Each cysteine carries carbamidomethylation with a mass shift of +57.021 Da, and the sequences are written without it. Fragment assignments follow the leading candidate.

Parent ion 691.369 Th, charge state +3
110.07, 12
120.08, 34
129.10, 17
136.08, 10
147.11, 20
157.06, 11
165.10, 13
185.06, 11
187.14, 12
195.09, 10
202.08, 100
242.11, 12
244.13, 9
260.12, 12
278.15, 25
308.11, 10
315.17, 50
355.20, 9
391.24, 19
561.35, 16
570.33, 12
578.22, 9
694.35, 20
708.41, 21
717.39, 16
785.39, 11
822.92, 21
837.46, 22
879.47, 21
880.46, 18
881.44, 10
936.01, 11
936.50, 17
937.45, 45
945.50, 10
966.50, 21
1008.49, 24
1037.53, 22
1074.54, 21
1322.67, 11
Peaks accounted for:
  202.08 b2+
  315.17 b3+
  120.08 imm. F
  278.15 y2+
  837.46 y7+
  1037.53 y9+
  822.92 y15++
  966.50 y8+
  708.41 y6+
  879.47 y16++
  147.11 y1+
  391.24 y3+
  129.10 y1-H2O+
  936.50 y17++ isotope
  561.35 y5+
  110.07 imm. H
  1322.67 y12+
  185.06 b2-NH3+
  936.01 y17++
  195.09 int. GH
Putative peptide: SNLLGHKGEVAEEFGIIMK
Certainty: confident
PTMs: none
Monoisotopic mass: 2071.0772 Da
Explained intensity: 62%
Bonds covered: 12 of 18
Protein match: Ubiquitin carboxyl-terminal hydrolase 8 (USP8, P40818)
Residues: 817-835
Residues the ladder does not order: S1-N2, G5-K7, G8-V10, G15-I16

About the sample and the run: Species sampled: Homo sapiens. Sample conditions: extract: whole proteome; method: triplex SILAC (light/medium/heavy), basic reversed-phase fractionation, Q Exactive; silac mix: light DMSO, medium lenalidomide 1 uM, heavy lenalidomide 10 uM; fraction: 11. The proteins had been digested by trypsin. Fragmentation method: HCD.